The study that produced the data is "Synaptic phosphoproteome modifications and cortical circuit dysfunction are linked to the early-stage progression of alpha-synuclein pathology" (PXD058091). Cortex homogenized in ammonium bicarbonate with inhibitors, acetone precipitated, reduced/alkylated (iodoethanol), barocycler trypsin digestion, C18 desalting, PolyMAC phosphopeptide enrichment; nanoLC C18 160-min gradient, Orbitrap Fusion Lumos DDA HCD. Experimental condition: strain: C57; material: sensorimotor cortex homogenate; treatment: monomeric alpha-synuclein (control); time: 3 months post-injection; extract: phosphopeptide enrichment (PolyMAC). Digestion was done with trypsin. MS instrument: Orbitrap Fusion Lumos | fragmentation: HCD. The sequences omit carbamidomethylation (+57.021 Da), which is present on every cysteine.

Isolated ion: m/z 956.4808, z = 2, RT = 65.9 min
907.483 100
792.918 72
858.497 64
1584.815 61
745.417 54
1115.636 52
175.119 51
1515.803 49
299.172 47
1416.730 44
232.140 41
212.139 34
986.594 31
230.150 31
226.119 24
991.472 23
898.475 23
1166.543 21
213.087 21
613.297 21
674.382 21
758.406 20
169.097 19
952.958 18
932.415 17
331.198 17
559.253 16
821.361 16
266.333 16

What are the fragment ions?
y_1+	175.119
b_2-H2O+	212.139
b_2+	230.150
y_2+	232.140
b_3-H3PO4+	299.172
y_6+	674.382
y_7+	745.417
y_14++	758.406
y_15-H3PO4++	792.918
y_8+	858.497
parent-H3PO4++	907.483
y_9+	986.594
y_10+	1115.636
y_13+	1416.730
y_14+	1515.803
y_15-H3PO4+	1584.815

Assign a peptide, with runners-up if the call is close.
TKS(ph)VGEDEKLASLLEGR
Reliability: high